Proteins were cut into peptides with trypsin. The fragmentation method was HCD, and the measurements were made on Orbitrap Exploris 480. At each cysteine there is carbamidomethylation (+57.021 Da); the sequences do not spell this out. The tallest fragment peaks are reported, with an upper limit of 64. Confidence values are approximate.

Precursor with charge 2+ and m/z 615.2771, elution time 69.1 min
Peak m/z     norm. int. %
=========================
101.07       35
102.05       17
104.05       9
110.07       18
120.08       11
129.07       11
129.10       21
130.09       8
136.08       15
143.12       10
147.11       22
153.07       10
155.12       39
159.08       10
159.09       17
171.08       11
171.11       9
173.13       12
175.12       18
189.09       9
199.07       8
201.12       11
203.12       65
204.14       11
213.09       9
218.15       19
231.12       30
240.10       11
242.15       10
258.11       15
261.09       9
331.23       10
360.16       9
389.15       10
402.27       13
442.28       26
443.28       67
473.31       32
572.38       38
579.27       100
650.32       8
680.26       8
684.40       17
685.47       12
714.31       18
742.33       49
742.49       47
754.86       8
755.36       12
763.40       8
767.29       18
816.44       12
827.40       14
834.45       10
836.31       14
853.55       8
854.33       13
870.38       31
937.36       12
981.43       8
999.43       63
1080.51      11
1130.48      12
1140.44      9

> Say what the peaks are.
y4+: 579.27
a2+: 203.12
y7+: 999.43
y5+: 742.33
immonium Q: 101.07
b2+: 231.12
y1+: 175.12
immonium E: 102.05
immonium Y: 136.08
y8+: 1130.48
immonium F: 120.08
int(MEQ): 389.15
immonium M: 104.05
b3+: 360.16
y7-H2O+: 981.43

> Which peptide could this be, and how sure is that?
1. VMEQYPFCR (almost certain)
Further peaks fit a co-eluting peptide: ESAASHDSSTQGLVAALAK (3+, m/z 614.98): y1+ 147.11, y2+ 218.15, y3+ 331.23, y4+ 402.27, y5+ 473.31, y6+ 572.38, y8+ 742.49